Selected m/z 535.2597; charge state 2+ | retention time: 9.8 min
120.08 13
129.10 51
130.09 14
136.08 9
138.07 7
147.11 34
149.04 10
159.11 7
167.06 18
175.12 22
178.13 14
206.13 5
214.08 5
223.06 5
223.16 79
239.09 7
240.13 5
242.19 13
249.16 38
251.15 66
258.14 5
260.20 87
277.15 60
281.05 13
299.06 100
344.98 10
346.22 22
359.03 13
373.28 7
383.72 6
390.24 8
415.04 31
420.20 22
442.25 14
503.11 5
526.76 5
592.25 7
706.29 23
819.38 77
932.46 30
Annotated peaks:
y1 +R 175.12
y3 +NM 420.20
y5 +GD 592.25
y6 +N 706.29
y7 +L 819.38
y8 +L 932.46
b2 +HL 251.15
b3-H2O 346.22
a2 223.16
Ranking:
1) HLLNGDNMR: probable
Calculated mass: 1068.5135 Da | Explained intensity: 36% | Bond coverage: 6 of 8 | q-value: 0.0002 | Organism: Homo sapiens | Neutral mass: 1068.505 Da | Residues the ladder does not order: G5-D6, N7-M8

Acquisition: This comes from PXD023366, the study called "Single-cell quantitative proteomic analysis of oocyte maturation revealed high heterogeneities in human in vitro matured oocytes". The material is from Homo sapiens. Single-cell label-free proteomics compared human oocytes at the germinal vesicle (immature) stage with metaphase II oocytes matured in vitro or in vivo, to describe protein changes during maturation and heterogeneity of in vitro matured oocytes. Several oocytes were often taken from the same donor. Sample details: material: oocyte (single cell); time: germinal vesicle stage; treatment: none (immature). The protease here was trypsin. Fragmentation: HCD; instrument: Q Exactive HF.